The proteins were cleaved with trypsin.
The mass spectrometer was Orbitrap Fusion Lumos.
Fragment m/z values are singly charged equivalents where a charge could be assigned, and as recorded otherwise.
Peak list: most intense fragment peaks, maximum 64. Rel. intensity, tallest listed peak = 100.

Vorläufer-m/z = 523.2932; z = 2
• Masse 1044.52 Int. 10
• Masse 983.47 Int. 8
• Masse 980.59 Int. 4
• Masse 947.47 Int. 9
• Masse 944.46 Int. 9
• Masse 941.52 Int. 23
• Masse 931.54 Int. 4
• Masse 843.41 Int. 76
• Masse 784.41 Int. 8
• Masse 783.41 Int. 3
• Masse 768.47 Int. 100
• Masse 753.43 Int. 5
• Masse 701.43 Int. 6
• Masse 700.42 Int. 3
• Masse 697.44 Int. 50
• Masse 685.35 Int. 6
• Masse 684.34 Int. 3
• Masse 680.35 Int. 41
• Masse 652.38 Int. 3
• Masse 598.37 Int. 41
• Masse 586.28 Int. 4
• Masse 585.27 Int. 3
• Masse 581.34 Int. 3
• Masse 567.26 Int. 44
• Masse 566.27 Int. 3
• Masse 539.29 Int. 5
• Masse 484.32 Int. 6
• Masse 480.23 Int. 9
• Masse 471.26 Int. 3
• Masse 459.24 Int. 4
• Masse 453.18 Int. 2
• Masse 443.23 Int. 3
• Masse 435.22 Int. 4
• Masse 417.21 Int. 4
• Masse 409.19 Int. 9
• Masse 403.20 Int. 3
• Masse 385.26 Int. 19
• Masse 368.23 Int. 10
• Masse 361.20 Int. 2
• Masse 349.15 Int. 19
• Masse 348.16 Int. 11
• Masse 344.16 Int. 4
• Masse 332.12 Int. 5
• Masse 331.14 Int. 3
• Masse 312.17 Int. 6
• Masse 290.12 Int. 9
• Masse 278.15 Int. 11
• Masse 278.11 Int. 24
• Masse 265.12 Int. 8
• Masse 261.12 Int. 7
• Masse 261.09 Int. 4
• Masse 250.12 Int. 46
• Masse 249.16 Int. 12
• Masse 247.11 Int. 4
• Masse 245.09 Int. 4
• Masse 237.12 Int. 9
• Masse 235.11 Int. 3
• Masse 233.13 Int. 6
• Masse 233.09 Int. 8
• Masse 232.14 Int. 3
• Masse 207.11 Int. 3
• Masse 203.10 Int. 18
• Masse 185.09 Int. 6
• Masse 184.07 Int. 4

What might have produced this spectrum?
NYAVNVPLR - secure, 99%

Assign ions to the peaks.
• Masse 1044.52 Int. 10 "unassigned"
• Masse 983.47 Int. 8 "unassigned"
• Masse 980.59 Int. 4 "unassigned"
• Masse 947.47 Int. 9 "unassigned"
• Masse 944.46 Int. 9 "unassigned"
• Masse 941.52 Int. 23 "unassigned"
• Masse 931.54 Int. 4 "y8"
• Masse 843.41 Int. 76 "unassigned"
• Masse 784.41 Int. 8 "unassigned"
• Masse 783.41 Int. 3 "unassigned"
• Masse 768.47 Int. 100 "y7"
• Masse 753.43 Int. 5 "unassigned"
• Masse 701.43 Int. 6 "unassigned"
• Masse 700.42 Int. 3 "unassigned"
• Masse 697.44 Int. 50 "y6"
• Masse 685.35 Int. 6 "unassigned"
• Masse 684.34 Int. 3 "unassigned"
• Masse 680.35 Int. 41 "unassigned"
• Masse 652.38 Int. 3 "unassigned"
• Masse 598.37 Int. 41 "y5"
• Masse 586.28 Int. 4 "unassigned"
• Masse 585.27 Int. 3 "unassigned"
• Masse 581.34 Int. 3 "y5-NH3"
• Masse 567.26 Int. 44 "unassigned"
• Masse 566.27 Int. 3 "unassigned"
• Masse 539.29 Int. 5 "unassigned"
• Masse 484.32 Int. 6 "y4"
• Masse 480.23 Int. 9 "unassigned"
• Masse 471.26 Int. 3 "unassigned"
• Masse 459.24 Int. 4 "unassigned"
• Masse 453.18 Int. 2 "unassigned"
• Masse 443.23 Int. 3 "unassigned"
• Masse 435.22 Int. 4 "unassigned"
• Masse 417.21 Int. 4 "unassigned"
• Masse 409.19 Int. 9 "unassigned"
• Masse 403.20 Int. 3 "unassigned"
• Masse 385.26 Int. 19 "y3"
• Masse 368.23 Int. 10 "y3-NH3"
• Masse 361.20 Int. 2 "unassigned"
• Masse 349.15 Int. 19 "b3"
• Masse 348.16 Int. 11 "unassigned"
• Masse 344.16 Int. 4 "unassigned"
• Masse 332.12 Int. 5 "b3-NH3"
• Masse 331.14 Int. 3 "b3-H2O"
• Masse 312.17 Int. 6 "unassigned"
• Masse 290.12 Int. 9 "unassigned"
• Masse 278.15 Int. 11 "unassigned"
• Masse 278.11 Int. 24 "b2"
• Masse 265.12 Int. 8 "unassigned"
• Masse 261.12 Int. 7 "unassigned"
• Masse 261.09 Int. 4 "b2-NH3"
• Masse 250.12 Int. 46 "a2"
• Masse 249.16 Int. 12 "unassigned"
• Masse 247.11 Int. 4 "unassigned"
• Masse 245.09 Int. 4 "unassigned"
• Masse 237.12 Int. 9 "unassigned"
• Masse 235.11 Int. 3 "internal YA"
• Masse 233.13 Int. 6 "unassigned"
• Masse 233.09 Int. 8 "unassigned"
• Masse 232.14 Int. 3 "unassigned"
• Masse 207.11 Int. 3 "internal YA-CO"
• Masse 203.10 Int. 18 "unassigned"
• Masse 185.09 Int. 6 "unassigned"
• Masse 184.07 Int. 4 "unassigned"